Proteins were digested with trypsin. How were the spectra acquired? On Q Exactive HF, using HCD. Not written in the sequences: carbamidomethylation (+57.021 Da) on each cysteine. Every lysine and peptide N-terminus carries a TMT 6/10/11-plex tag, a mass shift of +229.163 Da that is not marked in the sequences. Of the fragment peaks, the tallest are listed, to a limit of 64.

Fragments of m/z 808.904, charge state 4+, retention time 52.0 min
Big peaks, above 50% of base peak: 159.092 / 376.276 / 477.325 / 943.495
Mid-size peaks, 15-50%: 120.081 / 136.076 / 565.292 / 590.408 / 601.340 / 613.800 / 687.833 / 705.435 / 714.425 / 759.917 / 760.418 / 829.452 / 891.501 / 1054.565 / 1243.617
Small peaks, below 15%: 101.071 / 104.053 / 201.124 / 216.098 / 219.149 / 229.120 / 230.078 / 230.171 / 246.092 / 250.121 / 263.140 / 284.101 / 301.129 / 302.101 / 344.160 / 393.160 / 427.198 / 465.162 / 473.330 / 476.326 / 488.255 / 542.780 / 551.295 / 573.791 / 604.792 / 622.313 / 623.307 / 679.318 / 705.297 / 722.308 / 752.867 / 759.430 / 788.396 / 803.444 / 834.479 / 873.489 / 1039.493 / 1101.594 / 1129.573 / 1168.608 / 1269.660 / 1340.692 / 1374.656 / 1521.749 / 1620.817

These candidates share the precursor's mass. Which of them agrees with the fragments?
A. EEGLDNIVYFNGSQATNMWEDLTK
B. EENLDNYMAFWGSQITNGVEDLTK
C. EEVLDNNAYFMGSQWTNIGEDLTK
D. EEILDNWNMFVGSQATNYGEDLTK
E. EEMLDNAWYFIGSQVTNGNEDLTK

EEILDNWNMFVGSQATNYGEDLTK, labeled D.

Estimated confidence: 0.99
Assignments:
m/z 101.07: imm(Q)
m/z 104.05: imm(M)
m/z 120.08: imm(F)
m/z 136.08: imm(Y)
m/z 159.09: imm(W)
m/z 201.12: internal LD-CO
m/z 216.10: internal SQ
m/z 229.12: internal LD
m/z 230.08: internal DN
m/z 230.17: whole tag
m/z 246.09: internal NM
m/z 301.13: internal NW
m/z 302.10: internal GED
m/z 344.16: internal GSQA
m/z 376.28: y1
m/z 393.16: internal NMF
m/z 465.16: internal YGED
m/z 477.33: y2
m/z 488.26: b2
m/z 590.41: y3
m/z 601.34: b3
m/z 705.44: y4
m/z 714.43: b4
m/z 829.45: b5
m/z 834.48: y5
m/z 873.49: y6-H2O
m/z 891.50: y6
m/z 943.50: b6
m/z 1054.57: y7
m/z 1129.57: b7
m/z 1168.61: y8
m/z 1243.62: b8
m/z 1269.66: y9
m/z 1340.69: y10
m/z 1374.66: b9